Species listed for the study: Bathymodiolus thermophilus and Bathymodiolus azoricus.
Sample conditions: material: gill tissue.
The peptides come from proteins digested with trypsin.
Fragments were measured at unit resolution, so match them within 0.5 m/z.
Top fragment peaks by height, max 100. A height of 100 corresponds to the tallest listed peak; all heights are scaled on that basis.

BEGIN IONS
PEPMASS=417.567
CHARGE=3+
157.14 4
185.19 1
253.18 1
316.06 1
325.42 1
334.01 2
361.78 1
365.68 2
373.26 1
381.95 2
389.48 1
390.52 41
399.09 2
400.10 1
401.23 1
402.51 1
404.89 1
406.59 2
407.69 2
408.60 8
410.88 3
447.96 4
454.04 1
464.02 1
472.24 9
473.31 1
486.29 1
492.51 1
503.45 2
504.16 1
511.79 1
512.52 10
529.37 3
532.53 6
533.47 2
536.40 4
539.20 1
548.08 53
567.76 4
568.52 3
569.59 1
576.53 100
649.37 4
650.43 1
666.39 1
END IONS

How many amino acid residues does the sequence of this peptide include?
A total of 11 residues.

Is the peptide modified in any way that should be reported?
The answer is no.

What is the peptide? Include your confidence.
VGAEDIHQLLR (very high)

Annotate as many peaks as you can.
y4+ at 529.37; y5++ at 334.01; y6++ at 390.52; y7++ at 447.96; y8++ at 512.52; y9++ at 548.08; y10++ at 576.53; b5+ at 472.24; y5-NH3+ at 649.37; b5+ isotope at 473.31; y5-NH3+ isotope at 650.43